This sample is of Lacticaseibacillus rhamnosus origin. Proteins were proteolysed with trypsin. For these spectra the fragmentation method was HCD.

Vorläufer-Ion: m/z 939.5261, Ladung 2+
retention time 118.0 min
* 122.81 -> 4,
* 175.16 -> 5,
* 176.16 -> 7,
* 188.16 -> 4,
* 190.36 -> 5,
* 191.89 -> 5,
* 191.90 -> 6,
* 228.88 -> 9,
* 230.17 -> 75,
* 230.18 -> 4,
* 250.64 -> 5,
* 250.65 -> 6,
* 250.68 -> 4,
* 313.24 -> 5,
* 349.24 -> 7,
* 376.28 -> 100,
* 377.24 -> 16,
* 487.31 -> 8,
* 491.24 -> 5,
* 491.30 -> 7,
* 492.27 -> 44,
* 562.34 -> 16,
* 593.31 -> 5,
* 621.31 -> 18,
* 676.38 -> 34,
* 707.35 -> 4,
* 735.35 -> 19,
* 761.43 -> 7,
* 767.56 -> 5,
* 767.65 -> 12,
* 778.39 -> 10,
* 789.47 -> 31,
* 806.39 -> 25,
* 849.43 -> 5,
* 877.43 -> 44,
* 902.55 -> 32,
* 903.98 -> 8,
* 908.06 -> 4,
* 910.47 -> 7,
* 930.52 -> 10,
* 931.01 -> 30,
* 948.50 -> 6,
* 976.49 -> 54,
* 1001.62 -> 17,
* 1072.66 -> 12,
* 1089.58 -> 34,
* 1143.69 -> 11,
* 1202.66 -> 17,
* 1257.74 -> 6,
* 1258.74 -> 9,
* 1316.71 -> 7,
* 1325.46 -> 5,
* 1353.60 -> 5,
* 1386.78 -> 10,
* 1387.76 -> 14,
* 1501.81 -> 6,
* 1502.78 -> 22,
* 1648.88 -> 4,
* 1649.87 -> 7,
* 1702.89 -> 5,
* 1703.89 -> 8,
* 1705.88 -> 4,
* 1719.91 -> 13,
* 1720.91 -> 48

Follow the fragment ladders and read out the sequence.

In neutral form, the 2+ precursor at m/z 939.5261 has a mass of 1877.038 Da.

In the y series, reading runs from the C-terminus and begins at water plus a proton (19.018):
y1 376.28: +357.26 = K(+229.16)
y2 491.30: +115.02 = D
y3 562.34: +71.04 = A
y4 676.38: +114.04 = N
y5 789.47: +113.09 = L/I
y6 902.55: +113.08 = L/I
y7 1001.62: +99.07 = V
y8 1072.66: +71.04 = A
y9 1143.69: +71.03 = A
y10 1257.74: +114.05 = N
y11 1386.78: +129.04 = E
y12 1501.81: +115.03 = D
Taking the last y ion from MH+ leaves 376.23 = F with the terminal +229.16

Stepping through the b ions from the N-terminus, beginning from a proton (1.007):
b1 377.24: +376.23 = F with the terminal +229.16
b2 492.27: +115.03 = D
b3 621.31: +129.04 = E
b4 735.35: +114.04 = N
b5 806.39: +71.04 = A
b6 877.43: +71.04 = A
b7 976.49: +99.06 = V
b8 1089.58: +113.09 = L/I
b9 1202.66: +113.08 = L/I
b10 1316.71: +114.05 = N
b? 1502.78: +186.07 = maybe W, or A + D, or E + G; order not shown
Going from the last b ion to the whole peptide (MH+ minus water): 357.25 = K(+229.16)

The matched sequence, [TMT6plex]-FDENAAVIINADK[TMT6plex], has a theoretical mass of 1877.030 Da. The steps do not tell L from I, so the letters chosen there are not shown by the ladders.

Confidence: 0.99
Peaks accounted for: y1 at 376.28, whole tag at 230.17, b7 at 976.49, b6 at 877.43, b2 at 492.27, y4 at 676.38, b8 at 1089.58, y6 at 902.55, y5 at 789.47, precursor-NH3++ at 931.01, b5 at 806.39, b12 at 1502.78, b4 at 735.35, b3 at 621.31, y7 at 1001.62, b9 at 1202.66, b1 at 377.24, y3 at 562.34, y8 at 1072.66, y9 at 1143.69, y11 at 1386.78, a5 at 778.39, precursor-H2O++ at 930.52, y2 at 491.30, a1 at 349.24, b10 at 1316.71, a7 at 948.50, y12 at 1501.81, y10 at 1257.74, a6 at 849.43, a3 at 593.31, a4 at 707.35